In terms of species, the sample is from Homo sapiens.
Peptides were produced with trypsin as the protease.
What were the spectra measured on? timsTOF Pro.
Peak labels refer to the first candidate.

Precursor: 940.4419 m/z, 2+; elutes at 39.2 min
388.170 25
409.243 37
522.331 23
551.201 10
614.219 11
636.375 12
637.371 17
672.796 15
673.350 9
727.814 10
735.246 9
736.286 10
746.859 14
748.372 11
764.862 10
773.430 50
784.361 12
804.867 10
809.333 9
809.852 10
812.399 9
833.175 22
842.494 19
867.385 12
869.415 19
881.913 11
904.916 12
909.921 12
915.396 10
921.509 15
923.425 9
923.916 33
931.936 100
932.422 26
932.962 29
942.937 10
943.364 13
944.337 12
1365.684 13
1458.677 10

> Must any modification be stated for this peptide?
No reportable modification.

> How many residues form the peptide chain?
Its length is 16 residues.

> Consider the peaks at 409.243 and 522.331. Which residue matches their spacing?
Gap 113.088: leucine or isoleucine (L/I), residue mass 113.084.

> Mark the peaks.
[(409.243, "y3 +YVK"), (522.331, "y4 +L"), (636.375, "y5 +N"), (773.430, "y6 +H"), (746.859, "y12^2"), (812.399, "y13^2 +M"), (904.916, "y15^2 +GQ"), (388.170, "b4"), (867.385, "b15^2"), (614.219, "b6-17"), (943.364, "b9-17"), (727.814, "b13-17^2"), (809.333, "b14-17^2"), (931.936, "parent-17^2")]

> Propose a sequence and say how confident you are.
AGQMENTNNFHNLYVK [99%]

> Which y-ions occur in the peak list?
y3, y4, y5, y6, y12, y13 and y15.